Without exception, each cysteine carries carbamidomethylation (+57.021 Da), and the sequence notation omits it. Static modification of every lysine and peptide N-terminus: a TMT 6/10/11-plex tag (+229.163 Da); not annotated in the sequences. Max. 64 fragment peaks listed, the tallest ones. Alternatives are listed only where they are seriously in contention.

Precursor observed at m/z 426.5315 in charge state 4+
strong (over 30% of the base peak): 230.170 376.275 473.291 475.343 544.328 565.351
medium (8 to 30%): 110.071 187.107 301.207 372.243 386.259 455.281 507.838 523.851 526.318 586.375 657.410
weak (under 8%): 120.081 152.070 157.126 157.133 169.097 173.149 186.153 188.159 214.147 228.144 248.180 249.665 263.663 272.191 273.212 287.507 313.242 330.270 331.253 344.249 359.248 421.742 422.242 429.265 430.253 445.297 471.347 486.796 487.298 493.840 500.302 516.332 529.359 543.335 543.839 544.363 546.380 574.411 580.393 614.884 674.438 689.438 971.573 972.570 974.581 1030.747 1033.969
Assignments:
* 376.275 = y1 +K
* 475.343 = y2 +V
* 574.411 = y3 +V
* 689.438 = y4 +D
* 523.851 = y5^2+ +K
* 580.393 = y6^2+ +L
* 301.207 = b1 +A
* 372.243 = b2 +A
* 473.291 = b3 +T
* 544.328 = b4 +A
* 657.410 = b5 +L
* 507.838 = b6^2+ +K
* 565.351 = b7^2+ +D
* 614.884 = b8^2+ +V
* 359.248 = y1-NH3
* 455.281 = b3-H2O
* 526.318 = b4-H2O
* 273.212 = a1
* 344.249 = a2
* 445.297 = a3
* 516.332 = a4
* 471.347 = int(LK)
* 586.375 = int(LKD)
* 230.170 = whole tag
Proposed peptide: AATALKDVVK, high
Mods: only the fixed ones; Chemical formula: C69[13C]12H142N15[15N]3O20; Calculated mass: 1702.0961 Da; Mass error: +0.4 ppm; Share of listed intensity explained: 79%; Bond coverage: 9 of 9; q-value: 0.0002; From protein: Protein disulfide-isomerase A6 (Pdia6, Q922R8); Neutral mass: 1702.097 Da

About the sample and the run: Species of origin: Mus musculus. Lysis in urea, Lys-C/trypsin digestion, TMT10plex labelling, pooled, basic pH reverse-phase fractionation into 18 fractions, nanoLC-MS/MS on Q Exactive Plus, data-dependent acquisition. Recorded for this sample: material: primary lung fibroblasts; tmt channels: control, hypoosmotic, hyperosmotic, low temperature, high temperature (duplicates) mixed in one run. Proteolysis: trypsin. MS2 fragmentation method: HCD.